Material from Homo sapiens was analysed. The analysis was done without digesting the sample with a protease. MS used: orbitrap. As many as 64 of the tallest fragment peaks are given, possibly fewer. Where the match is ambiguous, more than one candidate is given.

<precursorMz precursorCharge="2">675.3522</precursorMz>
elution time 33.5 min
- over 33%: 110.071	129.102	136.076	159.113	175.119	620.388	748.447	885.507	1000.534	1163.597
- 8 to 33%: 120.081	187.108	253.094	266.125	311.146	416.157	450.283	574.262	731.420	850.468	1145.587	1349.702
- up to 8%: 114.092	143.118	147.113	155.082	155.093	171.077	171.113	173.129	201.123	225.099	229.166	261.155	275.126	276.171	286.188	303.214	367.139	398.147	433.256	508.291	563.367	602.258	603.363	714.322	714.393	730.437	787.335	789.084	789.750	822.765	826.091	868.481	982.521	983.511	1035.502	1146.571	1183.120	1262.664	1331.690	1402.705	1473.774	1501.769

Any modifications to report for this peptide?
No modifications to list.

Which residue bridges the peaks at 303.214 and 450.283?
The gap comes to 147.069. The residue that fits is phenylalanine (F), residue mass 147.068.

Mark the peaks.
y1 +R at 175.12; y2 +K at 303.21; y3 +F at 450.28; y4 +I at 563.37; y5 +G at 620.39; y6 +Q at 748.45; y7 +H at 885.51; y8 +D at 1000.53; y9 +Y at 1163.60; y10 +V at 1262.66; b2 +SV at 187.11; b5 +YDH at 602.26; b7 +QG at 787.34; y2-NH3 at 286.19; y3-NH3 at 433.26; y5-NH3 at 603.36; y6-NH3 at 731.42; y7-NH3 at 868.48; y8-H2O at 982.52; y8-NH3 at 983.51; y9-H2O at 1145.59; y9-NH3 at 1146.57; a2 at 159.11; a5 at 574.26; precursor at 1349.70; internal GI-CO at 143.12; internal GI at 171.11; internal DH-CO at 225.10; internal DH at 253.09; internal HQ at 266.13; internal FK at 276.17; internal YDH at 416.16; Imm-H at 110.07; Imm-F at 120.08; Imm-Y at 136.08

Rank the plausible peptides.
* SVYDHQGIFKR [0.99]